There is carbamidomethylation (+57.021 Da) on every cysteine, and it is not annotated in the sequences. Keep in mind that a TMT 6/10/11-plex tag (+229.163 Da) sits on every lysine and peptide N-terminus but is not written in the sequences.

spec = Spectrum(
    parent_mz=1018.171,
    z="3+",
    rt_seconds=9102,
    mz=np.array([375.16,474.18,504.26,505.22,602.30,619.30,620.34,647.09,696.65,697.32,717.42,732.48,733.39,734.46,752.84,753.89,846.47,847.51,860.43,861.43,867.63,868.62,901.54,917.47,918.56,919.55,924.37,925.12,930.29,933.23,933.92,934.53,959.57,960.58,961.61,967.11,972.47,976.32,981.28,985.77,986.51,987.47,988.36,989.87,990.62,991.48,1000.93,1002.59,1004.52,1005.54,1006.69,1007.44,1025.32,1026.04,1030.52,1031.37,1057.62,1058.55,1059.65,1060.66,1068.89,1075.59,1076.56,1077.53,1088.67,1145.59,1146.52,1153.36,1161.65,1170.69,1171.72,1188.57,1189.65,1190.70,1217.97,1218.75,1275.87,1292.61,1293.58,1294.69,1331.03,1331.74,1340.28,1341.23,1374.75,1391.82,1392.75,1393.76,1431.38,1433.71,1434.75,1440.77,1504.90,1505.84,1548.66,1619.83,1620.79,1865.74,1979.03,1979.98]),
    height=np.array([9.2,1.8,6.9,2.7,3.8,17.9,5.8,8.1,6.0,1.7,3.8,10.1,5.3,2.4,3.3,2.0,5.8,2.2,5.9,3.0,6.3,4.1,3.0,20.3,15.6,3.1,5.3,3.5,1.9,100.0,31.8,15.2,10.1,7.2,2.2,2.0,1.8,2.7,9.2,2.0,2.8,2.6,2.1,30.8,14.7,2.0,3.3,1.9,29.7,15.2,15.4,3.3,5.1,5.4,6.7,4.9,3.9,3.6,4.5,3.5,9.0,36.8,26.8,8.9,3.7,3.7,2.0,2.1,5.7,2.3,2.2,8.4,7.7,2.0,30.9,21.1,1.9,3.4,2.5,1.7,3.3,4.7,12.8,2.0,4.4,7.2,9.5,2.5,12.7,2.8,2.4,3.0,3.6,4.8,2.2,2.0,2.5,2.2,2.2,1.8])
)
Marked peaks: 375.16 (y3); 504.26 (y4); 505.22 (y4 isotope); 619.30 (y5); 620.34 (y5 isotope); 647.09 (b10++); 732.48 (y6); 733.39 (y6 isotope); 846.47 (b6); 847.51 (b6 isotope); 860.43 (y7); 861.43 (y7 isotope); 867.63 (b14++); 917.47 (y8); 933.23 (b15++); 959.57 (b7); 960.58 (b7 isotope); 986.51 (y9-H2O); 989.87 (b16++); 1004.52 (y9); 1005.54 (y9 isotope); 1030.52 (b8); 1031.37 (b8 isotope); 1057.62 (y10-H2O); 1059.65 (b18-H2O++); 1068.89 (b18++); 1075.59 (y10); 1076.56 (y10 isotope); 1145.59 (b9); 1146.52 (b9 isotope); 1170.69 (y11-H2O); 1188.57 (y11); 1189.65 (y11 isotope); 1217.97 (b21++); 1292.61 (b10); 1293.58 (b10 isotope); 1391.82 (b11); 1433.71 (y13); 1434.75 (y13 isotope); 1504.90 (b12); 1548.66 (y14); 1619.83 (b13); 1620.79 (b13 isotope)
Peptide: ASTLDEIADM(+15.99)VLDNMIASGQLDESIR
Confidence: 99%
Mods: oxidation on M10; Bond coverage: 18 of 25; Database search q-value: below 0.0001; Taxon: Homo sapiens; Measured neutral mass: 3051.491 Da; Residues the ladder does not order: A1-E6, S24-R26

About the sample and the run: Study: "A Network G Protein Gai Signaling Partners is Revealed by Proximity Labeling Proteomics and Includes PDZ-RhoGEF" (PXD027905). The sample analysed here came from Homo sapiens. The protease here was trypsin. These are CID spectra acquired on Orbitrap Fusion. Fragment masses are of low resolution, good to about 0.5 m/z.